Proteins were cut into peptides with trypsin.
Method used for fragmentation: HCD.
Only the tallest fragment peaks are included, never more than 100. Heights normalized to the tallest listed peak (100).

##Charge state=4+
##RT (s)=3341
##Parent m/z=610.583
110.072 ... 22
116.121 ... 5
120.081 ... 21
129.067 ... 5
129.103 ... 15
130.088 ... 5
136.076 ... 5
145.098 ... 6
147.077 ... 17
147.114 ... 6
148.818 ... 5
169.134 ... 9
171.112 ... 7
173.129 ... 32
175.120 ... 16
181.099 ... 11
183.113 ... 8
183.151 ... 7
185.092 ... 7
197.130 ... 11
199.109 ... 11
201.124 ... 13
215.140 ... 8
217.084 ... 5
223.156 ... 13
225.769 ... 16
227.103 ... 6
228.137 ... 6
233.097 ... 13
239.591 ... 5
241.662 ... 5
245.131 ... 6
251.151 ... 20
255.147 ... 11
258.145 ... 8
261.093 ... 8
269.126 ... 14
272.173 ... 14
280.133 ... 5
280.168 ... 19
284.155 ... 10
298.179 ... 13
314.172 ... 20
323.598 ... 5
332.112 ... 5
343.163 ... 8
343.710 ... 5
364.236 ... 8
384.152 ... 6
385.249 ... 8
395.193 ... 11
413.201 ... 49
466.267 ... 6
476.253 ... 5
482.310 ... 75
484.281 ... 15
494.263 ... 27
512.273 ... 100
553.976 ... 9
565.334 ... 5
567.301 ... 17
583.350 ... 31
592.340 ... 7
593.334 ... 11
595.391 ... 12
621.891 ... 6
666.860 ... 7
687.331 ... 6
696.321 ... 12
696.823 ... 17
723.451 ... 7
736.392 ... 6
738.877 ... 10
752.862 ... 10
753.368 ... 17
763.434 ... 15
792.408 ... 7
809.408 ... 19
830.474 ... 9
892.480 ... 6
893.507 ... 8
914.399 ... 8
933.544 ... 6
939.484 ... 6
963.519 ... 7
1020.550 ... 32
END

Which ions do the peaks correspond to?
175.120 y1, 272.173 y2, 385.249 y3, 482.310 y4, 241.662 y4++, 595.391 y5, 723.451 y6, 621.891 y11++, 251.151 b2, 914.399 b8, 696.321 b13++, 752.862 b14++, 809.408 b15++, 255.147 y2-NH3, 223.156 a2, 110.072 immonium H, 120.081 immonium F, 696.823 b13++ isotope, 753.368 b14++ isotope

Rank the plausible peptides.
HIATFNDDPSVHGILVQLPLPR
Conf.: near certain, 99%